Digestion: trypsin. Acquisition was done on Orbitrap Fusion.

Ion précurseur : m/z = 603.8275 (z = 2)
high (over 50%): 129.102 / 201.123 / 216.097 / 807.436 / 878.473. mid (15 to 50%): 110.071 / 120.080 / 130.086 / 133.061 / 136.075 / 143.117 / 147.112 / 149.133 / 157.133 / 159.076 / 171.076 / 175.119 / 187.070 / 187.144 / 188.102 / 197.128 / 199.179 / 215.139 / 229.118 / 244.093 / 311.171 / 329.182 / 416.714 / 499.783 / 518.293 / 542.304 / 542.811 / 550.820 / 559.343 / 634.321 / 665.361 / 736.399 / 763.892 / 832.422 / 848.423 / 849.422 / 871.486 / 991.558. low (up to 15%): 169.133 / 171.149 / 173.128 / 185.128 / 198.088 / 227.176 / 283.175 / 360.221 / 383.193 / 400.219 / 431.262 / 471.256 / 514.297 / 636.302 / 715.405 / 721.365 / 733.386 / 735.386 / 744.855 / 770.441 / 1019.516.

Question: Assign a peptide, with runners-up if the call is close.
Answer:
- NTLAAAFSANVK | confident

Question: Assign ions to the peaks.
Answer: imm F (120.080), y1-H2O (129.102), y1-NH3 (130.086), y1 (147.112), internal LA-CO (157.133), internal SA (159.076), internal LA (185.128), internal TL-CO (187.144), a2 (188.102), internal TL-H2O (197.128), b2-H2O (198.088), internal TL (215.139), b2 (216.097), b3-H2O (311.171), b3 (329.182), y3 (360.221), b4-NH3 (383.193), b4 (400.219), y4 (431.262), b5 (471.256), y5 (518.293), y6 (665.361), y7 (736.399), y8 (807.436), y9 (878.473), y10 (991.558)